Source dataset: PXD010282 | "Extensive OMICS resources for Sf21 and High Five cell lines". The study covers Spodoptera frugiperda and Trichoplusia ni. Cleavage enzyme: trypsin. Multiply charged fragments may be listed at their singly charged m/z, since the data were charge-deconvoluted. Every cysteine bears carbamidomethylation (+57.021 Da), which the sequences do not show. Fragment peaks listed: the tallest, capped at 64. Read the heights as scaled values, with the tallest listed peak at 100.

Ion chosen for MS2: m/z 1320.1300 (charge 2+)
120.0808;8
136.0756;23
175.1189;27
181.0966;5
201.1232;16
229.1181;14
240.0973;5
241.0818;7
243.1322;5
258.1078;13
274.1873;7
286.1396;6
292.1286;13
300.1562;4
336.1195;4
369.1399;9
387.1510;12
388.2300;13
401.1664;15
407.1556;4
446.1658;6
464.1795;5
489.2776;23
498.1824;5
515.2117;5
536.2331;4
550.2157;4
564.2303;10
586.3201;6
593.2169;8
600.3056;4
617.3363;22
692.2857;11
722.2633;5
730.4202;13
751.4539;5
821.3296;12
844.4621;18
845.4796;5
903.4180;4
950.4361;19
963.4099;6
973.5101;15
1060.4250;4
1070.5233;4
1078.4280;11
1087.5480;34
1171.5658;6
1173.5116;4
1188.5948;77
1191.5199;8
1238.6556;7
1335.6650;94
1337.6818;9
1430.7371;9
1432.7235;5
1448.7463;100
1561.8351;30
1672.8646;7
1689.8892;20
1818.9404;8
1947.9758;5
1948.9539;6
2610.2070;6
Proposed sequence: DIGDYQEEQILFTNENLQTNVR (confidence 99%)
Modifications: none
Formula: C113H175N31O42
Precursor error: -2.1 ppm
Intensity explained: 86%
Backbone bonds with an ion: 20 of 21
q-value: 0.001
Neutral mass: 2638.245 Da
Annotation:
175.1189 y1
274.1873 y2
388.2300 y3
489.2776 y4
617.3363 y5
730.4202 y6
844.4621 y7
973.5101 y8
1087.5480 y9
1188.5948 y10
1335.6650 y11
1448.7463 y12
1561.8351 y13
1689.8892 y14
1818.9404 y15
1947.9758 y16
229.1181 b2
286.1396 b3
401.1664 b4
564.2303 b5
692.2857 b6
821.3296 b7
1078.4280 b9
1191.5199 b10
600.3056 y5-17
1070.5233 y9-17
1171.5658 y10-17
1430.7371 y12-18
1672.8646 y14-17
1060.4250 b9-18
1173.5116 b10-18
201.1232 a2
536.2331 a5
240.0973 int QE-18
258.1078 int QE
292.1286 int YQ
336.1195 int GDY
369.1399 int QEE-18
387.1510 int QEE
407.1556 int DYQ
464.1795 int GDYQ
515.2117 int QEEQ
550.2157 int YQEE
120.0808 immonium F
136.0756 immonium Y